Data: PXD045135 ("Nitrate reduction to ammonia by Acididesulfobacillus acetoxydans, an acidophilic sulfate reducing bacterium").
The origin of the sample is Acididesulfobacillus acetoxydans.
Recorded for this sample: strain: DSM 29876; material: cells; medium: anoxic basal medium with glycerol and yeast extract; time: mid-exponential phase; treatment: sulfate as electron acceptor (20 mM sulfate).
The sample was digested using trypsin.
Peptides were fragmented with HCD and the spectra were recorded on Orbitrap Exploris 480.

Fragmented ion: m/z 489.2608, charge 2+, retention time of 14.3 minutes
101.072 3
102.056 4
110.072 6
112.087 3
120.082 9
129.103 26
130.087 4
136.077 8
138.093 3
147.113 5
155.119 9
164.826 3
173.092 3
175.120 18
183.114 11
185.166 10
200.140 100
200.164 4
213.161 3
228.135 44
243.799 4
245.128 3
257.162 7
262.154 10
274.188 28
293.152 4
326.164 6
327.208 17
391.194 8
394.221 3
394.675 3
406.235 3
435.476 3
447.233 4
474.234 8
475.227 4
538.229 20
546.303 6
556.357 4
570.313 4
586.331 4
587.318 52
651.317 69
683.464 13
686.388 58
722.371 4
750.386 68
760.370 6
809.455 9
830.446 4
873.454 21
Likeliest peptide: NLVLM[Oxidation]ESR - 99%
Modifications: oxidation on M5
Formula: C40H72N12O14S
Calculated monoisotopic mass: 976.5012 Da
Precursor mass error: +6.0 ppm
Share of listed intensity explained: 68%
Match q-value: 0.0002
Precursor neutral mass: 976.507 Da
Annotation: 102.056 = immonium E | 112.087 = immonium R-NH3 | 175.120 = y1 | 185.166 = internal LV-CO | 200.140 = a2 | 213.161 = internal LV | 228.135 = b2 | 245.128 = y2-NH3 | 262.154 = y2 | 326.164 = y5++ | 327.208 = b3 | 391.194 = y3 | 474.234 = y4-CH4SO | 538.229 = y4 | 587.318 = b5 | 651.317 = y5 | 686.388 = y6-CH4SO | 750.386 = y6